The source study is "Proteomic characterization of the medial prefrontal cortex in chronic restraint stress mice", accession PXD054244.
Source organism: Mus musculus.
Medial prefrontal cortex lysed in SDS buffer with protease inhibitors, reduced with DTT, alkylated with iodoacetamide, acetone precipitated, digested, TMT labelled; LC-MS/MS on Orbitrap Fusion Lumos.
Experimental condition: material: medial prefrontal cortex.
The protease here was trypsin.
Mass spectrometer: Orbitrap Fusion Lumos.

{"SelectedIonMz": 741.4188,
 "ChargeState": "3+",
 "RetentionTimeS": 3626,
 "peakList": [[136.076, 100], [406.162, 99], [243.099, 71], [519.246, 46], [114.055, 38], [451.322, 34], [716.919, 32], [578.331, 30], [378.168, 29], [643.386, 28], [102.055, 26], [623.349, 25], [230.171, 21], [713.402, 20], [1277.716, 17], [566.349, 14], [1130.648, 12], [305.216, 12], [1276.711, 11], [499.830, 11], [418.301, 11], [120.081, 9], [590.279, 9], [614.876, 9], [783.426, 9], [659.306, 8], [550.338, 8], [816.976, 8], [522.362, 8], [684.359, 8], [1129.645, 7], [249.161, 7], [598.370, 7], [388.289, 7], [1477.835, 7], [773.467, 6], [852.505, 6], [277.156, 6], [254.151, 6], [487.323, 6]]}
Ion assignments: 451.322 (y1) | 566.349 (y2) | 499.830 (y3(2+)) | 614.876 (y5(2+)) | 643.386 (y6(2+)) | 716.919 (y7(2+)) | 773.467 (y8(2+)) | 816.976 (y9(2+)) | 852.505 (y10(2+)) | 114.055 (b1) | 243.099 (b2) | 406.162 (b3) | 519.246 (b4) | 590.279 (b5) | 659.306 (b6-H2O) | 378.168 (a3) | 249.161 (int YL-CO) | 277.156 (int YL) | 102.055 (Imm-E) | 120.081 (Imm-F) | 136.076 (Imm-Y) | 305.216 (tag ion)
Best hit: [Acetyl]-AEYLASIFGTEK[TMTpro]DK[TMTpro], probability 0.90
PTMs: acetylation on the N-terminus, a TMTpro tag on K12 and a TMTpro tag on K14
Monoisotopic mass: 2221.2127 Da
Precursor error: +9.8 ppm
Matched intensity: 74%
Cleavages seen: 12 of 13
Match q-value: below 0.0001
Neutral mass: 2221.235 Da
Residues whose order the peaks leave open: T10-E11